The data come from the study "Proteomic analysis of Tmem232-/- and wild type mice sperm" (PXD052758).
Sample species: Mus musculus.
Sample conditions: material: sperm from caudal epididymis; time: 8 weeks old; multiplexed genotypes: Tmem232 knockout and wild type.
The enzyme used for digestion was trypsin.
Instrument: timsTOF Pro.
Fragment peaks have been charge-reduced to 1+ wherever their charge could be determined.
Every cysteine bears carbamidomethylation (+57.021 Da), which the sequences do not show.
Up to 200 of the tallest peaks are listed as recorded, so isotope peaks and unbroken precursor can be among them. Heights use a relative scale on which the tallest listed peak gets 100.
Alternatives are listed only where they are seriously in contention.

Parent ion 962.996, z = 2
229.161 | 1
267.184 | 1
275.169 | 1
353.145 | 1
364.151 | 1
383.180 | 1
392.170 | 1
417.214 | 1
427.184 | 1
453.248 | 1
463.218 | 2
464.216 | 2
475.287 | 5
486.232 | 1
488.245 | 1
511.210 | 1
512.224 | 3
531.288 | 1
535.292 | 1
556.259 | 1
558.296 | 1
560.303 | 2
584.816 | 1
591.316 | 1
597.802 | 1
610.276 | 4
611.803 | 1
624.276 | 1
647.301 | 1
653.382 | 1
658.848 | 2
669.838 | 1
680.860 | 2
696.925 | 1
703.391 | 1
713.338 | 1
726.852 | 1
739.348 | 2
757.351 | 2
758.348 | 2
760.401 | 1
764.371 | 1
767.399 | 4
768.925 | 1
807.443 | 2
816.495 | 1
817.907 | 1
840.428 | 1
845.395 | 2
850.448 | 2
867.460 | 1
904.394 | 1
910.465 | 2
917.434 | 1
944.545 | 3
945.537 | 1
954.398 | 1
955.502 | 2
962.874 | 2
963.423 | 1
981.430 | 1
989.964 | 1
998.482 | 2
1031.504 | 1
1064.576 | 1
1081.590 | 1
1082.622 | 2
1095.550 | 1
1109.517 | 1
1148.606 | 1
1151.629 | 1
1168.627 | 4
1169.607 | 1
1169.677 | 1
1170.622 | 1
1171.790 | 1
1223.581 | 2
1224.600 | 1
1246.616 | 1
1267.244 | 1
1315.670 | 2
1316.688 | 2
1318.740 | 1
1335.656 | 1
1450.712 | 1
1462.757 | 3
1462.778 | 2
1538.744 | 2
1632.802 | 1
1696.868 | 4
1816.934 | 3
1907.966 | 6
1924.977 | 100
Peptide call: EVYAFFSHQLLDSLQK
ID confidence: 0.99
Modifications: none | Molecular formula: C90H133N21O26 | Theoretical neutral mass: 1923.9731 Da | Explained intensity: 62% | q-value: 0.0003 | From protein: Dynein axonemal heavy chain 8 (Dnah8, Q91XQ0) | Taxon: Mus musculus | Precursor neutral mass: 1923.977 Da
Peak identities:
* 275.169 = y2+
* 463.218 = b4+
* 475.287 = y4+
* 584.816 = y10++
* 610.276 = b5+
* 611.803 = b10++
* 703.391 = y6+
* 739.348 = b6-H2O+
* 757.351 = b6+
* 767.399 = y13++
* 816.495 = y7+
* 840.428 = y14-NH3++
* 944.545 = y8+
* 981.430 = b8+
* 1064.576 = y9-NH3+
* 1081.590 = y9+
* 1109.517 = b9+
* 1168.627 = y10+
* 1315.670 = y11+
* 1335.656 = b11+
* 1450.712 = b12+
* 1462.778 = y12+
* 1632.802 = b14-H2O+
* 1696.868 = y14+
* 1924.977 = p+